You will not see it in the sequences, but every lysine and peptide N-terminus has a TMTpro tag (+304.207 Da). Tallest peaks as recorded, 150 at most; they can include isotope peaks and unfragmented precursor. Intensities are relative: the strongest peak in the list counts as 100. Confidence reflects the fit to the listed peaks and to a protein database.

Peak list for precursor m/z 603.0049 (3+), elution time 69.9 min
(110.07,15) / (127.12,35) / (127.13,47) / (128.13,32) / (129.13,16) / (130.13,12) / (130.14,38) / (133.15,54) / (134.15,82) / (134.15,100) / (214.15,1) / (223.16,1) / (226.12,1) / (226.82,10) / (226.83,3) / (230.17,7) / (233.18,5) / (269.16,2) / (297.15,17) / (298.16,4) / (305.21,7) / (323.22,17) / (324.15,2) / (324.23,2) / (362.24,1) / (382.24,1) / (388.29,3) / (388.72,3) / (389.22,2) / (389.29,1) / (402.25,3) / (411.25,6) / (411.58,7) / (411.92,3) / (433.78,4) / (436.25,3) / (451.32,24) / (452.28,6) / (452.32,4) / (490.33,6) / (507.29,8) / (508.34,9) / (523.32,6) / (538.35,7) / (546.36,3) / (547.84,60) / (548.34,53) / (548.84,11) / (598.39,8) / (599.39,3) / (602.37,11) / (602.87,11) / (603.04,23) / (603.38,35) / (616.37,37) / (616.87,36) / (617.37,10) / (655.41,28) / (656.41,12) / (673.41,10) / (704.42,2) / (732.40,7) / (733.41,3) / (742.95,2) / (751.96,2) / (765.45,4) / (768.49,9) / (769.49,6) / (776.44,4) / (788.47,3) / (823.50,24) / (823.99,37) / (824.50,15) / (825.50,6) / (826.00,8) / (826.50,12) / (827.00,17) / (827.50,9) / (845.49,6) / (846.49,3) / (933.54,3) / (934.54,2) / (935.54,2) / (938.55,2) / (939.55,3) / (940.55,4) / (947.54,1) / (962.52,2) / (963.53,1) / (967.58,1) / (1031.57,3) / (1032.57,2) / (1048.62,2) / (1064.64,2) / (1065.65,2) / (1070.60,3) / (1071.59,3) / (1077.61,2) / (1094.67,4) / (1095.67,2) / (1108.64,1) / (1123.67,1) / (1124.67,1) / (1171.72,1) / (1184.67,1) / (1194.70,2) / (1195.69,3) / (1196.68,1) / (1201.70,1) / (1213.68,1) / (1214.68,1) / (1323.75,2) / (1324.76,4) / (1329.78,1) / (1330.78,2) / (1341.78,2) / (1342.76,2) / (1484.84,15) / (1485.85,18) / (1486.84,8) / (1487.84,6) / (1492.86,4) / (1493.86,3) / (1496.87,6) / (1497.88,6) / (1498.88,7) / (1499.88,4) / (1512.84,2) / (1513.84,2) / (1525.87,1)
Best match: MAPQIWHMGK (fairly high)
Formula: C70[13C]14H133N17[15N]4O18S2; Monoisotopic mass: 1805.9930 Da; Matched intensity: 41%; Bond coverage: 7 of 9; Protein: FMN oxidoreductase (Bd2664, Q6MJV4); Location: 99-108; Protein's organism: Bdellovibrio bacteriovorus; Precursor neutral mass: 1805.993 Da; Order taken from the database: P3-Q4, H7-M8
Matched peaks: 110.07 immonium H | 127.12 tag reporter | 127.13 tag reporter | 128.13 tag reporter | 129.13 tag reporter | 130.13 tag reporter | 130.14 tag reporter | 133.15 tag reporter | 134.15 tag reporter | 134.15 tag reporter | 305.21 whole tag | 388.72 y(4)++ | 389.22 y(4)++ iso1 | 436.25 b(1) | 451.32 y(1) | 452.32 y(1) iso1 | 490.33 y(2)-H2O | 507.29 b(2) | 508.34 y(2) | 732.40 b(4) | 733.41 b(4) iso1 | 776.44 y(4) | 845.49 b(5) | 846.49 b(5) iso1 | 962.52 y(5) | 963.53 y(5) iso1 | 1031.57 b(6) | 1032.57 b(6) iso1

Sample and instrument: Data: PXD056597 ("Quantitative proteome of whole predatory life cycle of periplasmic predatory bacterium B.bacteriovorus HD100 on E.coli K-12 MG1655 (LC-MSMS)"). Material from Bdellovibrio bacteriovorus HD100 was analysed. The protease here was trypsin. Instrument of acquisition: Orbitrap Fusion Lumos.